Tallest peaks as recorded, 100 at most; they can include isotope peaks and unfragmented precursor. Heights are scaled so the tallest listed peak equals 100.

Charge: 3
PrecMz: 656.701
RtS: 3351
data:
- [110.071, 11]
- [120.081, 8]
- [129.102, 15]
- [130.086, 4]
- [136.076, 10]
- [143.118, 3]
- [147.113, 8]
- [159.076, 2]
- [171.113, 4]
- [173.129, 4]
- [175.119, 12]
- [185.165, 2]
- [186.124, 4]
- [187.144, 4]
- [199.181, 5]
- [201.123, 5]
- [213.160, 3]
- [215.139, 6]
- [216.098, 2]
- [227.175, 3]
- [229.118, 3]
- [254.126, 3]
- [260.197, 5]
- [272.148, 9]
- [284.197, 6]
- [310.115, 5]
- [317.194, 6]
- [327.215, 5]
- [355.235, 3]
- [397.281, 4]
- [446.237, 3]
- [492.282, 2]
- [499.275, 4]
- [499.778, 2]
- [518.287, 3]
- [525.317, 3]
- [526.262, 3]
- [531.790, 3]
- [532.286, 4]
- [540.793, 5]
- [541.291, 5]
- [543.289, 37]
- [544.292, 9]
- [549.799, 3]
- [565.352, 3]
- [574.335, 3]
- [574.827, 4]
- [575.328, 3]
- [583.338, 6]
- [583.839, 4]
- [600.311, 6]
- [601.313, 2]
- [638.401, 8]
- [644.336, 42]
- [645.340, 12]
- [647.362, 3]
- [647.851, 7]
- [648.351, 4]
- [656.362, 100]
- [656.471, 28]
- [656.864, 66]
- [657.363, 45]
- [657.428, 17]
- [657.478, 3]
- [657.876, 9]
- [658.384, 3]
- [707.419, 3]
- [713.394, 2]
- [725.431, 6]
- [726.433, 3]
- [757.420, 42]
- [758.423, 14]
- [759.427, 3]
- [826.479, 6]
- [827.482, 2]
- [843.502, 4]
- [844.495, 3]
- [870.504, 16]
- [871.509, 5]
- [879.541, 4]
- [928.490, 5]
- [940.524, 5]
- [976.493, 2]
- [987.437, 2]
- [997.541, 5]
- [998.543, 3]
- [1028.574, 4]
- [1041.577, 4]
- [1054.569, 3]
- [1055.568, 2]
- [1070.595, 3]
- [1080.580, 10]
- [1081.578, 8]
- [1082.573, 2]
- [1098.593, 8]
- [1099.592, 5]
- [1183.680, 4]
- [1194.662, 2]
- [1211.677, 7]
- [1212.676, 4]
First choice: GIRPTLSTNGTLITPEAAR
Probability: 99%
Modifications: none
Formula: C84H146N26O28
Theoretical neutral mass: 1967.0800 Da
Intensity explained: 45%
Bond coverage: 15 of 18
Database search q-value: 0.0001
Protein: Mycofactocin maturase MftC (nirJ1, A0A857DNN9)
Position in protein: 111-129
Organism: Dehalobacter restrictus
Precursor neutral mass: 1967.081 Da
Residues whose order the peaks leave open: G1-I2, P4-T5
What each peak is:
m/z 143.118: a2
m/z 159.076: internal GT
m/z 171.113: b2
m/z 173.129: internal LS-CO
m/z 175.119: y1
m/z 187.144: internal TL-CO
m/z 199.181: internal LI-CO
m/z 201.123: internal LS
m/z 215.139: internal TL
m/z 216.098: internal TN
m/z 227.175: internal LI
m/z 272.148: y5++
m/z 317.194: y3
m/z 327.215: b3
m/z 446.237: y4
m/z 499.275: b10++
m/z 499.778: b10++ 13C
m/z 525.317: b5
m/z 526.262: y5-NH3
m/z 540.793: b11-H2O++
m/z 541.291: b11-H2O++ 13C
m/z 543.289: y5
m/z 544.292: y5 13C
m/z 549.799: b11++
m/z 638.401: b6
m/z 644.336: y6
m/z 645.340: y6 13C
m/z 707.419: b7-H2O
m/z 725.431: b7
m/z 726.433: b7 13C
m/z 757.420: y7
m/z 758.423: y7 13C
m/z 759.427: y7 13C2
m/z 826.479: b8
m/z 827.482: b8 13C
m/z 870.504: y8
m/z 871.509: y8 13C
m/z 940.524: b9
m/z 997.541: b10
m/z 998.543: b10 13C
m/z 1028.574: y10
m/z 1070.595: a11
m/z 1080.580: b11-H2O
m/z 1081.578: b11-H2O 13C
m/z 1082.573: b11-H2O 13C2
m/z 1098.593: b11
m/z 1099.592: b11 13C
m/z 1183.680: a12
m/z 1211.677: b12
m/z 1212.676: b12 13C

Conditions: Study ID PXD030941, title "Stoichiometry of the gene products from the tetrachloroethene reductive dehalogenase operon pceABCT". The sample comes from Dehalobacter restrictus. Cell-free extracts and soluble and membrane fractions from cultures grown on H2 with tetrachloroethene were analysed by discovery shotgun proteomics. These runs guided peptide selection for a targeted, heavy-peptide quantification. The proteins were cleaved with trypsin. Acquisition details: instrument Orbitrap Exploris 480, fragmentation HCD.